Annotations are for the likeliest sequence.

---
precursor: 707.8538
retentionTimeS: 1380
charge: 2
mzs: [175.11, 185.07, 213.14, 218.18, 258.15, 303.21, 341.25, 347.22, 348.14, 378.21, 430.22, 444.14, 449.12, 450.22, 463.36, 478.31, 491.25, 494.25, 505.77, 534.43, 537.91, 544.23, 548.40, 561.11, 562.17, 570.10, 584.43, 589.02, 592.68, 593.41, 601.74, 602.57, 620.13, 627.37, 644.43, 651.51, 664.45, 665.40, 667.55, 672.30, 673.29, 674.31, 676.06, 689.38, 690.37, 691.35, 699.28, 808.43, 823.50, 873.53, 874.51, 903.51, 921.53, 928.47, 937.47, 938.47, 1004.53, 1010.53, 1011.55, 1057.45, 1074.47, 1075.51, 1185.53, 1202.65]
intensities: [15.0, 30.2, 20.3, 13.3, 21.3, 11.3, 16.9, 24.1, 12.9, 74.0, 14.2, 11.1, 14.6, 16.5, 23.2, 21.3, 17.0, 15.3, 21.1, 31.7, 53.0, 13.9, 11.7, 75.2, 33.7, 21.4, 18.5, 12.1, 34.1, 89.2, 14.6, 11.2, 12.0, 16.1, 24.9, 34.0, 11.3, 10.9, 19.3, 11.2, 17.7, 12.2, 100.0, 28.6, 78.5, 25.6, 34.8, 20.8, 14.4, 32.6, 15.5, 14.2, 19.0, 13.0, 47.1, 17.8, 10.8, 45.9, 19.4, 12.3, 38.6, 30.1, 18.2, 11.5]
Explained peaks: y3 at 347.22; y4 at 494.25; y7 at 823.50; y8 at 937.47; y9 at 1074.47; y9^2 at 537.91; y10 at 1202.65; y11^2 at 651.51; b2 at 213.14; b3 at 341.25; b4 at 478.31; b7 at 808.43; b8 at 921.53; y2-H2O at 258.15; y9-NH3 at 1057.45; y10-NH3 at 1185.53; b6-H2O at 689.38; b8-H2O at 903.51; a2 at 185.07; a4 at 450.22; b6-NH3 or y6-H2O at 690.37; precursor-H2O^2 at 699.28; y8 13C at 938.47; y9 13C at 1075.51
Interpretation: LVQHNDTLM(+15.99)AEK
Conf.: confident
Mods: oxidation on M9
Elemental formula: C59H99N17O21S
Calculated monoisotopic mass: 1413.6922 Da
Precursor error: +0.6 ppm
Backbone bonds with an ion: 8 of 11
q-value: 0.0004
Measured neutral mass: 1413.693 Da
Stretches of unproven order: D6-T7, A10-K12

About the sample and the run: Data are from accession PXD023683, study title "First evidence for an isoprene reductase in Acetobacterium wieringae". The sample: organism: enrichment culture (Acetobacterium wieringae and Comamonas sp.); material: cells; medium: H2/bicarbonate minimal medium; treatment: no isoprene; time: 10 days. Digestion protease: trypsin. MS2 spectra: HCD, acquired on Orbitrap Fusion Lumos. Fragments were measured at unit resolution, so match them within 0.5 m/z.